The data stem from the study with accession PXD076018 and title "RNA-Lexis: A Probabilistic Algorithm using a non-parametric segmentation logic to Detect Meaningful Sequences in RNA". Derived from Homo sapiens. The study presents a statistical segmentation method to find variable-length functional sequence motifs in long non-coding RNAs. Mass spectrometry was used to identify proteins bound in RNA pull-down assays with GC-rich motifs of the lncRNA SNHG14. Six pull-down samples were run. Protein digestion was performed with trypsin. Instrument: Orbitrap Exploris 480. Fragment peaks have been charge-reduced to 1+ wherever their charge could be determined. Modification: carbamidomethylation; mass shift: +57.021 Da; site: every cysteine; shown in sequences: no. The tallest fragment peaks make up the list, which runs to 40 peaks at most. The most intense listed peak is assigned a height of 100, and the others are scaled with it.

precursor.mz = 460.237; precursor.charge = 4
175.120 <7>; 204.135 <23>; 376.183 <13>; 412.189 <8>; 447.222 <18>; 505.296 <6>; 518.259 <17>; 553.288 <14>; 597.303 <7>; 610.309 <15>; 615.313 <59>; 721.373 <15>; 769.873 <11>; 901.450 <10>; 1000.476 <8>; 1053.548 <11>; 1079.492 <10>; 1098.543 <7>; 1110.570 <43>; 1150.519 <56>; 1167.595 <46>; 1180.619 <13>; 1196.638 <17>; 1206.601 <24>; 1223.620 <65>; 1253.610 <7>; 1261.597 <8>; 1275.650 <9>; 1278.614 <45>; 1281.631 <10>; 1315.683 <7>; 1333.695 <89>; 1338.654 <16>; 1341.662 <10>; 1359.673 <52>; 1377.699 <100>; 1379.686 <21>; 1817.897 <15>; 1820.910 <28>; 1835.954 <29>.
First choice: [+43.0058]-KKAEGGGGGGRPGAPAAGDGK 0.30 / KK[+43.0058]AEGGGGGGRPGAPAAGDGK 0.25 / K[+43.0058]KAEGGGGGGRPGAPAAGDGK 0.25
From protein: Heterogeneous nuclear ribonucleoprotein U (HNRNPU, Q00839) | Residues: 214-234 | Taxon: Homo sapiens | Neutral mass: 1836.919 Da
What each peak is for the first candidate:
y2 204.135
y4 376.183
y5 447.222
y6 518.259
b6-NH3 597.303
y7 615.313
y19²⁺ 769.873
y12 1053.548
y13 1110.570
y14 1167.595
b14-NH3 1206.601
b14 1223.620
y16 1281.631
y17 1338.654